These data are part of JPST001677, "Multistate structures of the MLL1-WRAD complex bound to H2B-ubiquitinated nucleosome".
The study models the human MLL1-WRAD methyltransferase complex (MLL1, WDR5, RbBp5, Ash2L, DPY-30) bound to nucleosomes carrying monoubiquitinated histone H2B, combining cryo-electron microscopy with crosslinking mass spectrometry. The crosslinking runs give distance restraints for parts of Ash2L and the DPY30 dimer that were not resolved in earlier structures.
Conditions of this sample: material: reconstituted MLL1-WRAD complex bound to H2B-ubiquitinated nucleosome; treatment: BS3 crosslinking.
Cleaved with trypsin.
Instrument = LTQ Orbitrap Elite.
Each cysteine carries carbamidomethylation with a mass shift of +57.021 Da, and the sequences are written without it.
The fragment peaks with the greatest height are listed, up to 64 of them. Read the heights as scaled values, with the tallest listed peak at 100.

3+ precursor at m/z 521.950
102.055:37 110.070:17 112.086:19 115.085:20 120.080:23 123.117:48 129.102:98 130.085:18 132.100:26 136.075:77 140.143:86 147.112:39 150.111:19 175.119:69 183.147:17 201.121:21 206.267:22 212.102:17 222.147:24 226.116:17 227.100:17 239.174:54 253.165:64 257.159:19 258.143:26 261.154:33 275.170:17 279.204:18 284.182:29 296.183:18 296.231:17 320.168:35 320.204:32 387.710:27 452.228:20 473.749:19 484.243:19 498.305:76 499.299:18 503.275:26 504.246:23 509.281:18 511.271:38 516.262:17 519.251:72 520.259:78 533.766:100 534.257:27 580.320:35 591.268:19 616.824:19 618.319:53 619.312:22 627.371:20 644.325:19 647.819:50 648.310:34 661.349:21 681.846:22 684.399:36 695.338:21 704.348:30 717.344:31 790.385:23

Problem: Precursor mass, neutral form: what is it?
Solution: Neutral mass = 3 × (m/z − 1.00728) = 1562.828 Da.

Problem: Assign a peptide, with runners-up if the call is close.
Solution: LRIDYERVSQER
Match confidence: high
Other contenders: nothing close

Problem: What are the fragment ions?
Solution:
immonium E 102.055
immonium R-NH3 112.086
immonium Y 136.075
y1 175.119
b2-NH3 253.165
y6++ 387.710
y7++ 452.228
b4 498.305
y4 519.251
y8++ 533.766
y5 618.319
y10++ 647.819